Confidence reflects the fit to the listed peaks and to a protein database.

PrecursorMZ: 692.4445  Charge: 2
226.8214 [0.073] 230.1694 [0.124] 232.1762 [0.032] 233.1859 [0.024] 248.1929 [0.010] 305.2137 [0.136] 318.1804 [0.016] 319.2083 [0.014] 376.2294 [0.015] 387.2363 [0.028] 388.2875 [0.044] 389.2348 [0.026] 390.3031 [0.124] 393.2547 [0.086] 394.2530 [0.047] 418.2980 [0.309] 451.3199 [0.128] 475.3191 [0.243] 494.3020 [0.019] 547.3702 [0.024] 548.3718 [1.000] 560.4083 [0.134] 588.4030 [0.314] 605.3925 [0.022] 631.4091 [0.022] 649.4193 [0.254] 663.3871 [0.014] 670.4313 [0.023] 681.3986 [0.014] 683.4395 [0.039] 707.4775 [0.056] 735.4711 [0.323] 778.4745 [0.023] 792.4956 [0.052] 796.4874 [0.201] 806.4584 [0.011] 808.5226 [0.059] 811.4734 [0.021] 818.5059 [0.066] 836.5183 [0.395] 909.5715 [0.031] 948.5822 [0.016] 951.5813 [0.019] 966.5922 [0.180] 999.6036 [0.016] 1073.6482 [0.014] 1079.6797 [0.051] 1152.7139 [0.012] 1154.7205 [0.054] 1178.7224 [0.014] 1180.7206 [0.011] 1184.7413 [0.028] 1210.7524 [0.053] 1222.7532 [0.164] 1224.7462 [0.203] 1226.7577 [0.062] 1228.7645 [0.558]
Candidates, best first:
1. (tmtpro)-LGIFTPK(tmtpro), 99%
Mods: a TMTpro tag on the N-terminus and a TMTpro tag on K7
Formula: C54[13C]14H112N10[15N]4O15
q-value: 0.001
Stretches of unproven order: none
Peak annotations: cleaved tag 305.21, int. GIF 318.18, a1 390.30, b1 418.30, y1 451.32, b2 475.32, y2 548.37, a3 560.41, b3 588.40, y3-H2O 631.41, y3 649.42, precursor-H2O++ 683.44, a4 707.48, b4 735.47, y4-H2O 778.47, y4 796.49, a5 808.52, b5-H2O 818.51, b5 836.52, y5 909.57, y6-H2O 948.58, y6 966.59

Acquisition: The protein sample was treated with trypsin for digestion. Spectrometer: Orbitrap Fusion Lumos.